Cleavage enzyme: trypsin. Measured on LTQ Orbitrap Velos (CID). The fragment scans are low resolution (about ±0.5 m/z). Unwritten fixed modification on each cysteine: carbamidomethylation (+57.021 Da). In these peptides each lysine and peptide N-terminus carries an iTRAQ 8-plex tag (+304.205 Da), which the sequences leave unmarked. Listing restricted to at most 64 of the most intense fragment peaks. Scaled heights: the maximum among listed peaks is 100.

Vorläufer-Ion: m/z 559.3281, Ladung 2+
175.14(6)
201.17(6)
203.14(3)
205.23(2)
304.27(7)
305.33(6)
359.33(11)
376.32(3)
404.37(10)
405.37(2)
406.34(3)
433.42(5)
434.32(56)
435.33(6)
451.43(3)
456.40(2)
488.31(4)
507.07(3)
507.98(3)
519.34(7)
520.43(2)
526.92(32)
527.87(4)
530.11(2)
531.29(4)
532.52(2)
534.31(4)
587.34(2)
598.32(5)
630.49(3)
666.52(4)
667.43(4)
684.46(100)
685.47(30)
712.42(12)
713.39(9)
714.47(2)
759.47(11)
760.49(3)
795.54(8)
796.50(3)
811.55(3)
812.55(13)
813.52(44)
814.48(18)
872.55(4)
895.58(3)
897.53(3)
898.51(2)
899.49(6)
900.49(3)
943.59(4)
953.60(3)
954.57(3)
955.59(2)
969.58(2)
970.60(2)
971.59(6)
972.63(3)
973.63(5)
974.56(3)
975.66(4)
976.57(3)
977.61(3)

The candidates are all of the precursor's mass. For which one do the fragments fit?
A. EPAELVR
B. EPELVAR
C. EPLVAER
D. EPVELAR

EPVELAR, labeled D.

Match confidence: near certain, 99%
Peak annotations:
175.14,y1 +R
359.33,y3 +LA
488.31,y4 +E
587.34,y5 +V
684.46,y6 +P
434.32,b1 +E
531.29,b2 +P
630.49,b3 +V
759.47,b4 +E
872.55,b5 +L
943.59,b6 +A
666.52,y6-H2O
667.43,y6-NH3
406.34,a1
435.33,b1+i
685.47,y6+i
760.49,b4+i